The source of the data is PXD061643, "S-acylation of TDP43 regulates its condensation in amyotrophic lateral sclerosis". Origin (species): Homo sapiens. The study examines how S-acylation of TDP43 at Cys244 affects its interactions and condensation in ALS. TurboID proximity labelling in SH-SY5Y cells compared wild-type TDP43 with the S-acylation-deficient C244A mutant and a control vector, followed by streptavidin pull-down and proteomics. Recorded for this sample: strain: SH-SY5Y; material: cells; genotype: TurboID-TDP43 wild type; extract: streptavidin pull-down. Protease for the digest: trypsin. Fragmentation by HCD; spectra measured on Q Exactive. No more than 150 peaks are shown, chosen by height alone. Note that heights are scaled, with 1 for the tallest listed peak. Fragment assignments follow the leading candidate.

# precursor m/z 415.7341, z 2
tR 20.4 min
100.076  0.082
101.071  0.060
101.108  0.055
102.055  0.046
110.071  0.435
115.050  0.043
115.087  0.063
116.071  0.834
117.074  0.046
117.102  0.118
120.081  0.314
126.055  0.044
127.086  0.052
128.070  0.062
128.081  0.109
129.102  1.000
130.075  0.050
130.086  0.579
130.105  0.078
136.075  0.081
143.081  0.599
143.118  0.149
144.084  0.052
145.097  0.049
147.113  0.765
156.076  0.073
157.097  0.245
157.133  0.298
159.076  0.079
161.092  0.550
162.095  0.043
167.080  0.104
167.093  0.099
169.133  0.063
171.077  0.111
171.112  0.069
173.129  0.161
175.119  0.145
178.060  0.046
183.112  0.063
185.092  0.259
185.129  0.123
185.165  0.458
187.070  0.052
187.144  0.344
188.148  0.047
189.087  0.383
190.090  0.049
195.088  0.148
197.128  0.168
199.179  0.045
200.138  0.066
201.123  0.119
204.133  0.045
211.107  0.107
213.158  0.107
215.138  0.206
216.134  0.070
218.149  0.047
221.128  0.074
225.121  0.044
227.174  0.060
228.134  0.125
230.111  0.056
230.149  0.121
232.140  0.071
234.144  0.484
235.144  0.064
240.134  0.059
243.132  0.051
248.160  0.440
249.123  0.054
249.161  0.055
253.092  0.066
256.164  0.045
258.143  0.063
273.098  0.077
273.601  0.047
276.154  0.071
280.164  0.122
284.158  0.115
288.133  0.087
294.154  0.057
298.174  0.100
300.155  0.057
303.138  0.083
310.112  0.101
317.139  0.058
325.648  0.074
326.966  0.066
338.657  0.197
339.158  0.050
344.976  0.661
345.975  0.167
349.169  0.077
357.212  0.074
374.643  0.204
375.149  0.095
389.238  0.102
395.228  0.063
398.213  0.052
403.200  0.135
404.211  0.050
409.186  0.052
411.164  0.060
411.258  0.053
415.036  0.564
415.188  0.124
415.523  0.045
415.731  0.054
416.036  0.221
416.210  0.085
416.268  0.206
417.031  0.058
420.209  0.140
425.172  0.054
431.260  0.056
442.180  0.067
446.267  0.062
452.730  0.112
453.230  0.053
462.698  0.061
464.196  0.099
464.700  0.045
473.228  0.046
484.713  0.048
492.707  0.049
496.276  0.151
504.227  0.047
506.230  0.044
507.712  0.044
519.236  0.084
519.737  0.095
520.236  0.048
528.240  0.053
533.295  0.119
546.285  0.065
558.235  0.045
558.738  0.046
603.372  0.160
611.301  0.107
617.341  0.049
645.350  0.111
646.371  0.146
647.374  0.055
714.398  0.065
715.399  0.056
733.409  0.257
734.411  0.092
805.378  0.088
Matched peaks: 147.113 y1; 234.144 y2; 349.169 y3; 420.209 y4; 533.295 y5; 646.371 y6; 733.409 y7; 185.092 b2; 298.174 b3; 411.258 b4; 129.102 y1-H2O; 130.086 y1-NH3; 216.134 y2-H2O; 258.143 y5-H2O²⁺; 167.080 b2-H2O; 280.164 b3-H2O; 157.097 a2; 415.731 p²⁺; 300.155 int LAD; 101.108 K immonium; 130.105 y1-H2O 13C; 647.374 y6 13C; 734.411 y7 13C
ID: PSLLADSK, probability 0.99
Theoretical neutral mass: 829.4545 Da
Explained intensity: 25%
Cleavages seen: 7 of 7
From protein: Pre-mRNA-processing-splicing factor 8 (PRPF8, Q6P2Q9)
Observed mass: 829.454 Da
Order not fixed by the main ion series: none